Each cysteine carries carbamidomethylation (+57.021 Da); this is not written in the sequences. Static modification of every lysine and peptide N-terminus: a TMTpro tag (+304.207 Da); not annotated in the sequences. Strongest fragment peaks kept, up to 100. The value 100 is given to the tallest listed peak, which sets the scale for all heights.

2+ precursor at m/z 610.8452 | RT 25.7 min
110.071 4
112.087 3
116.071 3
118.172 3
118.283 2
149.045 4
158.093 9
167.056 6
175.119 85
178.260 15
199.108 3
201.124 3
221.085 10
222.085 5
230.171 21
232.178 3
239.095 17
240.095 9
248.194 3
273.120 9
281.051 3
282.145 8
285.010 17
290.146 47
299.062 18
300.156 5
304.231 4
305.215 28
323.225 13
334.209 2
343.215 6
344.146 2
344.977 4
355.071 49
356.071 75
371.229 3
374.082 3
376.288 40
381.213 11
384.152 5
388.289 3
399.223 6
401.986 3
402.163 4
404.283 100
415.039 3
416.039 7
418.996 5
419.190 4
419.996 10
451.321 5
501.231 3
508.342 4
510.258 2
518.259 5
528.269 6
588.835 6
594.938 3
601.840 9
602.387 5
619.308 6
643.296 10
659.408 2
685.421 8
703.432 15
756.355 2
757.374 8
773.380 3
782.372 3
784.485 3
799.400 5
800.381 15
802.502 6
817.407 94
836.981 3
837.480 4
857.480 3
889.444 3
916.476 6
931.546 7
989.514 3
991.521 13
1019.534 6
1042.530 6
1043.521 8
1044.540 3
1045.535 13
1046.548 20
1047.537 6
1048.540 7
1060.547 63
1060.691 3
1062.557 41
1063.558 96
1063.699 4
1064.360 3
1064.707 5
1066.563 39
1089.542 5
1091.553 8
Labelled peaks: 175.119 is y1 +R | 290.146 is y2 +D | 419.190 is y3 +E | 518.259 is y4 +V | 619.308 is y5 +T | 817.407 is y7 +PT | 404.283 is b1 +V | 602.387 is b3 +PT | 703.432 is b4 +T | 802.502 is b5 +V | 931.546 is b6 +E | 158.093 is y1-17 | 273.120 is y2-17 | 402.163 is y3-17 | 501.231 is y4-17 | 799.400 is y7-18 | 800.381 is y7-17 | 685.421 is b4-18 | 784.485 is b5-18 | 376.288 is a1 | 601.840 is prec-18^2+ | 282.145 is PTT-18 internal | 300.156 is PTT internal | 344.146 is VED internal | 399.223 is PTTV internal | 528.269 is PTTVE internal | 643.296 is PTTVED internal | 112.087 is immonium R-17 | 305.215 is tag ion
Best hit: VPTTVEDR - 99%
Formula: C46[13C]7H90N12[15N]2O18
Calculated mass: 1219.6733 Da
Matched intensity: 42%
Bonds covered: 6 of 7
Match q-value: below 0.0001
Protein's organism: Mus musculus
Neutral mass: 1219.676 Da
Order not shown by the fragments: P2-T3

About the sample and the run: The sample originates from Mus musculus. Sample conditions: material: heart. The digestion used trypsin. Measured on Orbitrap Fusion Lumos (HCD).